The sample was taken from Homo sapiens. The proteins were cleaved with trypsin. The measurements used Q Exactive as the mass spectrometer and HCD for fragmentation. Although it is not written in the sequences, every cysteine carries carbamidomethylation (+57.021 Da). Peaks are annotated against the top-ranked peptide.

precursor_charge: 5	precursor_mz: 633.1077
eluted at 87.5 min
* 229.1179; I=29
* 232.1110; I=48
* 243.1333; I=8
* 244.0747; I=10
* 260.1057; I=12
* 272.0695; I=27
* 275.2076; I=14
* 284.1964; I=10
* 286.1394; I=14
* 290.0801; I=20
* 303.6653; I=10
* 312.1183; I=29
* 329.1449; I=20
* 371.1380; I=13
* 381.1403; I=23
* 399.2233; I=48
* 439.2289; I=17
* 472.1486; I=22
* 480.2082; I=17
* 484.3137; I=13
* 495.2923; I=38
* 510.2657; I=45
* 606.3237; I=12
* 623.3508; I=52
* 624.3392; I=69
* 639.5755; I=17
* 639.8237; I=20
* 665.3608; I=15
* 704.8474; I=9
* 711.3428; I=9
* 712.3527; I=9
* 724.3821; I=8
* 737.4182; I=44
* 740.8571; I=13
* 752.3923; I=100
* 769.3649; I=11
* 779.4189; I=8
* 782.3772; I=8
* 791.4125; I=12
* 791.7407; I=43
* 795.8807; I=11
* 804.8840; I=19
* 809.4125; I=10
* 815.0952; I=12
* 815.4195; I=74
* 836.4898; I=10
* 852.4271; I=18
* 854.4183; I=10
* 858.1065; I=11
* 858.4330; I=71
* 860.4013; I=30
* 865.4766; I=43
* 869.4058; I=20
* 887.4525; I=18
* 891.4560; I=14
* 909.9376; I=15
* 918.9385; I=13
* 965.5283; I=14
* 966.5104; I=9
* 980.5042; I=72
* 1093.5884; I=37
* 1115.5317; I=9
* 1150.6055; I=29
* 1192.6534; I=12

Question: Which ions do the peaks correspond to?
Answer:
mz,ion
275.2076,y2 +KK
495.2923,y4 +GY
624.3392,y5 +E
737.4182,y6 +L
836.4898,y7 +V
965.5283,y8 +E
1093.5884,y9 +Q
1192.6534,y10 +V
665.3608,y11++ +H
779.4189,y13++ +LN[Deamidated]
887.4525,y15++ +SE
724.3821,y19+++
791.7407,y21+++ +DS
815.4195,y22+++ +A
858.4330,y23+++ +E
891.4560,y24+++ +V
606.3237,y5-H2O
303.6653,y5-H2O++
312.1183,b3-H2O
472.1486,b4-H2O
399.2233,VLEG internal

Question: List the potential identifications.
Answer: EAECVEADSGRLASELN[Deamidated]HVQEVLEGYKK
Chance of being right: 95%